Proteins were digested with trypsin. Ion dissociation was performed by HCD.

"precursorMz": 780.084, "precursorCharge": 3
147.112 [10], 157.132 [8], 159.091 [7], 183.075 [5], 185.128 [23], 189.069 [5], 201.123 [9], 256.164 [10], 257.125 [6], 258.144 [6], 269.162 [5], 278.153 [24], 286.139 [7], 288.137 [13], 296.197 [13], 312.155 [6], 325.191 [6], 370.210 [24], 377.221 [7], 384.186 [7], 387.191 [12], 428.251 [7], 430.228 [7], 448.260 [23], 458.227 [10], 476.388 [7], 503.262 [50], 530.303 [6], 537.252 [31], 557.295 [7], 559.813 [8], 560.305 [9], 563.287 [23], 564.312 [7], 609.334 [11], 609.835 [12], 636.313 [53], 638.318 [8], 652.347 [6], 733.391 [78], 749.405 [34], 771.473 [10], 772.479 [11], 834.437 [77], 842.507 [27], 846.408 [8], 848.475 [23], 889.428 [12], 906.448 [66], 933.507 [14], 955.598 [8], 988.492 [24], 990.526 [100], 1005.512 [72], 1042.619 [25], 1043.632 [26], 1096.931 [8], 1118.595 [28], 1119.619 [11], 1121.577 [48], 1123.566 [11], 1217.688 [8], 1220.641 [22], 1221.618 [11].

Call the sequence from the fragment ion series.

In neutral form, the 3+ precursor at m/z 780.084 has a mass of 2337.230 Da.

y series, read from the C-terminus, starting from water plus a proton (19.018):
y1 147.112: +128.094 = K
y2 278.153: +131.041 = M
y3 377.221: +99.068 = V
y4 448.260: +71.039 = A
y5 563.287: +115.027 = D
y7 733.391: +170.104 = a gap that could be A + V, or G + L/I
y8 834.437: +101.046 = T
y9 933.507: +99.070 = V
y10 990.526: +57.019 = G
y11 1121.577: +131.051 = M
y12 1220.641: +99.064 = V
From the final y ion to the full peptide (MH+): 1117.60 = unidentified residues

b ladder, read from the N-terminal end, beginning with a proton (1.007):
b2 185.128: +184.121 = a gap that could be A + L/I
b3 256.164: +71.036 = A
b4 370.210: +114.046 = N
b6 564.312: +194.102 = perhaps P + P
b? 906.448: +342.136 = unidentified residues
b? 1005.512: +99.064 = V
b? 1118.595: +113.083 = L/I

So far the sequence reads <184.121>AN<194.102><342.136>VLVMGVT<170.104>DAVMK, with masses in place of the unread parts. Any L could be I.

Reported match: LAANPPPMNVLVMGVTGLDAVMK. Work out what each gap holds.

LA accounts for the 184.121 gap (calc. 184.121).
PP accounts for the 194.102 gap (calc. 194.106).
PMN accounts for the 342.136 gap (calc. 342.136).
GL accounts for the 170.104 gap (calc. 170.106).
The whole peptide comes to 2337.226 Da, against 2337.230 measured.

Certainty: near certain, 99%
Labelled peaks: 147.112 = y1 | 157.132 = a2 | 185.128 = b2 | 189.069 = internal-MG | 201.123 = internal-VT | 256.164 = b3 | 257.125 = internal-AAN | 258.144 = internal-GVT | 278.153 = y2 | 286.139 = internal-GLD | 288.137 = internal-VMG | 370.210 = b4 | 377.221 = y3 | 448.260 = y4 | 537.252 = internal-PPPMN | 563.287 = y5 | 564.312 = b6 | 636.313 = internal-PPPMNV | 652.347 = internal-PPMNVL | 733.391 = y7 | 834.437 = y8 | 889.428 = b9-NH3 | 906.448 = b9 | 933.507 = y9 | 988.492 = b10-NH3 | 990.526 = y10 | 1005.512 = b10 | 1118.595 = b11 | 1121.577 = y11 | 1217.688 = b12 | 1220.641 = y12